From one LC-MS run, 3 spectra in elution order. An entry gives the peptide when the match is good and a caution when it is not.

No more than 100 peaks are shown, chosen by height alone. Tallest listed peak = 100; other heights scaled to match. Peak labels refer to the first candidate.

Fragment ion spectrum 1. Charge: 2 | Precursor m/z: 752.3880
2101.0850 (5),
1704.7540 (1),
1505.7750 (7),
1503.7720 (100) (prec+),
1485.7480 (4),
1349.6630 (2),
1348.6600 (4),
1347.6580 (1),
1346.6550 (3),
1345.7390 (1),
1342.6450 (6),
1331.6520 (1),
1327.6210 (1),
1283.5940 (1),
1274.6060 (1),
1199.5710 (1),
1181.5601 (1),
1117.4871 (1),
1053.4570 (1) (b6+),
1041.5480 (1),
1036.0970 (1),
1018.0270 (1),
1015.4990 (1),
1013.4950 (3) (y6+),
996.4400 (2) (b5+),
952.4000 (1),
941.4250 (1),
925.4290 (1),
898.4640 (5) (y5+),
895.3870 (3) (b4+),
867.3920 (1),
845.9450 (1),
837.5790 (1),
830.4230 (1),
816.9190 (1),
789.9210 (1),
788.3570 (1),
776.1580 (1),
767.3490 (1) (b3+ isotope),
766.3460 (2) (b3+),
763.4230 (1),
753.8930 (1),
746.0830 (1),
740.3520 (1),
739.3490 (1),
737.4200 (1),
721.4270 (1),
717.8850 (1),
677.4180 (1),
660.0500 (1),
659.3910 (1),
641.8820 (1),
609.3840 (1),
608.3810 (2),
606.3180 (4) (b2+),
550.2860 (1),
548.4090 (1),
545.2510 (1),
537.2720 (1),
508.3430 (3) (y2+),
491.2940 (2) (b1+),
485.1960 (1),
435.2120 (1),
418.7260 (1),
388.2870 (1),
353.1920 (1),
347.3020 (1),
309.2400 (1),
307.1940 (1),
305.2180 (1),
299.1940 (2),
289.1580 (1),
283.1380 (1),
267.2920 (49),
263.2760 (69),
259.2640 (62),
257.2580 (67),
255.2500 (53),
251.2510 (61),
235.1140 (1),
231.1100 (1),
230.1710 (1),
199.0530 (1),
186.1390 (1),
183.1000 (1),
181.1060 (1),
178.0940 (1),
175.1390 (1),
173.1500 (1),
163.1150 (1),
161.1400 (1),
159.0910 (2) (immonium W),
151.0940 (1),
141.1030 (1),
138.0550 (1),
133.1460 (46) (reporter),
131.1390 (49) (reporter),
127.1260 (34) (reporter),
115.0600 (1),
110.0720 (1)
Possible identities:
1. (+304.21)-WDC(+57.02)ETGK(+304.21), 80%

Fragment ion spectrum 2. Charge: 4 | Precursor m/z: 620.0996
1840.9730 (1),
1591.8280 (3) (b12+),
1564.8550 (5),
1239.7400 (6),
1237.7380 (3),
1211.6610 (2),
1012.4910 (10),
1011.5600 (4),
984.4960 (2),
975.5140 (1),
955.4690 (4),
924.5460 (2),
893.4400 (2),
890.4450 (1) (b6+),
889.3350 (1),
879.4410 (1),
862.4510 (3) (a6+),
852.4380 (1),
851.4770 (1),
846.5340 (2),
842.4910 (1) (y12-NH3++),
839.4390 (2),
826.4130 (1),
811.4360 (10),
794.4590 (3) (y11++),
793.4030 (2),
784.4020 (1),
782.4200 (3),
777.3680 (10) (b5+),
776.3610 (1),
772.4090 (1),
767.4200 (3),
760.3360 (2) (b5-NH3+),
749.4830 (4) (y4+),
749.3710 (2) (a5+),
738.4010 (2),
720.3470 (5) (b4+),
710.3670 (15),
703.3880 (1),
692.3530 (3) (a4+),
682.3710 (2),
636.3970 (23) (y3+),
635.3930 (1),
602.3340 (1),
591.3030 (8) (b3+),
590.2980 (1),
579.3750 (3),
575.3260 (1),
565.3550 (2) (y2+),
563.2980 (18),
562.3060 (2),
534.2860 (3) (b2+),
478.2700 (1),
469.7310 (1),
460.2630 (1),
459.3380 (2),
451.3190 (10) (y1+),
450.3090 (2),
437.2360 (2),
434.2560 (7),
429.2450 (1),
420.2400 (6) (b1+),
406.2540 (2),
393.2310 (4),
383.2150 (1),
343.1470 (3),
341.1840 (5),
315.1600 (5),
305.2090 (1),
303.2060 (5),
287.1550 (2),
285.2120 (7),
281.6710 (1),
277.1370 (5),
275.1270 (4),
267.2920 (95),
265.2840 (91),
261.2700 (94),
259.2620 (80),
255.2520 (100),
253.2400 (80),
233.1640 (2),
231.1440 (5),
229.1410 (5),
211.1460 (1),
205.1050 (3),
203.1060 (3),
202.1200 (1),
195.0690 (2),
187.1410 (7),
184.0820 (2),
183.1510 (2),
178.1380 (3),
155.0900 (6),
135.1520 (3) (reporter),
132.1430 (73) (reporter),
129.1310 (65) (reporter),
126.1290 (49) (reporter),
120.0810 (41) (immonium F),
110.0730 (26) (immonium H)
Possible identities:
1. (+304.21)-DNGEGITLFRPSHLANK(+304.21), 99%

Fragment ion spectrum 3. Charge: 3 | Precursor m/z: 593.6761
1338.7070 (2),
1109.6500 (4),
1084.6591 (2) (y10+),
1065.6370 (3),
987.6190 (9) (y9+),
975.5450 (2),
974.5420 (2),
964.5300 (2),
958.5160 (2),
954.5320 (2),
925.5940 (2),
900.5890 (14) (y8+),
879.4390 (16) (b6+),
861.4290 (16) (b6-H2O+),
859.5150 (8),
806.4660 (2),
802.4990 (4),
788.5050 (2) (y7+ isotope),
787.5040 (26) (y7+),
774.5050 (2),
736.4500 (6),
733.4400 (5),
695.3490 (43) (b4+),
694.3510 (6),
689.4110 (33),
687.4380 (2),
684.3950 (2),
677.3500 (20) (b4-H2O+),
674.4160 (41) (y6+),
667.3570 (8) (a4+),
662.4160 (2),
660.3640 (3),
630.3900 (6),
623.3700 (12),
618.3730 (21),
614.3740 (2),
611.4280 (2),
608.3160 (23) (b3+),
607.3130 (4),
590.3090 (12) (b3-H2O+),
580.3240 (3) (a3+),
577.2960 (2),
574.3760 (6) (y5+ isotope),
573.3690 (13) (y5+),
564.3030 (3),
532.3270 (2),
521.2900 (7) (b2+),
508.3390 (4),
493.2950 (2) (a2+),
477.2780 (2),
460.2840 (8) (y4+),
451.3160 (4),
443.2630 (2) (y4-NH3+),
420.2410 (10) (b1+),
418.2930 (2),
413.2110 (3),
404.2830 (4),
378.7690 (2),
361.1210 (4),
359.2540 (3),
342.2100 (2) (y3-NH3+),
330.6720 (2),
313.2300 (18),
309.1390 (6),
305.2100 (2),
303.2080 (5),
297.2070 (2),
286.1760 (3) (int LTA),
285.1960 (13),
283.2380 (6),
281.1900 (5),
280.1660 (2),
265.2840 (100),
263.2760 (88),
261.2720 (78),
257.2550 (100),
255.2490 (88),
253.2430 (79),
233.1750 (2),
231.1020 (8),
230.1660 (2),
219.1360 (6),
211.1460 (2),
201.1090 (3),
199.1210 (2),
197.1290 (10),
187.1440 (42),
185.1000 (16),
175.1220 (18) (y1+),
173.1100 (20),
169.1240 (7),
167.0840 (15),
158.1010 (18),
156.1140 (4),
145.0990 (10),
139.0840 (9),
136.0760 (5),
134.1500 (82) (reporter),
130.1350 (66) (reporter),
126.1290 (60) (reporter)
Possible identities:
1. (+304.21)-DTSSPSILTLTAIR, 99%

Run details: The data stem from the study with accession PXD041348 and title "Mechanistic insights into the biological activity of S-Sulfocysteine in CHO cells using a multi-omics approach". Taxonomy: Cricetulus griseus. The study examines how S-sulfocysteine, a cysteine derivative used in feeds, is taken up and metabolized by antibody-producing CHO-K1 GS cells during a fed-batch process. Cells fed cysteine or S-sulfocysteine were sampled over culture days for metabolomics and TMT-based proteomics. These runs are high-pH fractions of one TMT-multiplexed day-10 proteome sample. Sample conditions: run type: fraction series; strain: CHO-K1 GS; material: cells; extract: tryptic peptides, high pH reversed-phase fraction; fraction: fraction 3. The enzyme used for digestion was trypsin. Instrument of acquisition: timsTOF Pro.